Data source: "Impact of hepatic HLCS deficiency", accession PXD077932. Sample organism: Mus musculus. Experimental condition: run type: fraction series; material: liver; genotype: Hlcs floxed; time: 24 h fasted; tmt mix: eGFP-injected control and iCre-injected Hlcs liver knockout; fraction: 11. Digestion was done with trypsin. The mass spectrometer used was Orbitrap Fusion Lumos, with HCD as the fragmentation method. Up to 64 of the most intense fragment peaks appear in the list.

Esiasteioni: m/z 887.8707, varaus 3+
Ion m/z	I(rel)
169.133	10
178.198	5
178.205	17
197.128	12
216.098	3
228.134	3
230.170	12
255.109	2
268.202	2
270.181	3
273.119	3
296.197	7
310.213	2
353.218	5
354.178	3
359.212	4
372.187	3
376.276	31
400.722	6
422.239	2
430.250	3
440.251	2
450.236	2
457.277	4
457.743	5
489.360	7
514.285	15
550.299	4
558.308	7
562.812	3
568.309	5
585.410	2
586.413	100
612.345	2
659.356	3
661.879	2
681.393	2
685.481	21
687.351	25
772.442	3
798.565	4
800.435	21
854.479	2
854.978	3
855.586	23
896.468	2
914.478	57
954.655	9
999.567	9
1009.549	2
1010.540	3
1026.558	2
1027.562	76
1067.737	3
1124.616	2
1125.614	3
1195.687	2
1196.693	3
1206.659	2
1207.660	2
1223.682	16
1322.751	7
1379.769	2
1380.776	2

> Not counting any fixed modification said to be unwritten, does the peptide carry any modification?
Modified: yes (a TMT 6/10/11-plex tag on the N-terminus and a TMT 6/10/11-plex tag on K21).

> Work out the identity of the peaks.
376.276,y1
489.360,y2
586.413,y3
685.481,y4
798.565,y5
855.586,y6
954.655,y7
1067.737,y8
359.212,b1
430.250,b2
558.308,b3
687.351,b4
800.435,b5
914.478,b6
1027.562,b7
1124.616,b8
1223.682,b9
1322.751,b10
1379.769,b11
896.468,b6-H2O
1009.549,b7-H2O
1010.540,b7-NH3
1206.659,b9-NH3
659.356,a4
772.442,a5
999.567,a7
1195.687,a9
169.133,PV-CO internal
197.128,PV internal
216.098,SQ internal
228.134,LN internal
255.109,GSQ-H2O internal
270.181,LVG internal
273.119,GSQ internal
296.197,PVV internal
310.213,LPV internal
353.218,PVVG internal
372.187,VGSQ internal
440.251,PVVGS internal
568.309,PVVGSQ internal
230.170,tag ion
1125.614,b8 13C
1196.693,a9 13C
1207.660,b9-NH3 13C
1380.776,b11 13C

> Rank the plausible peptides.
[TMT6plex]-EAQELNLPVVGSQLVGLVPLK[TMT6plex]
Assignment confidence: near certain

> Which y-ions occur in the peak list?
y1, y2, y3, y4, y5, y6, y7 and y8.

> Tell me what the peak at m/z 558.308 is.
The ion b3 gives the peak at m/z 558.308; it corresponds to the first 3 residues (EAQ), charge 1+.

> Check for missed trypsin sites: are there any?
It has none.

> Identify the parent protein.
Formimidoyltransferase-cyclodeaminase (Ftcd, Q91XD4), residues 256 to 276.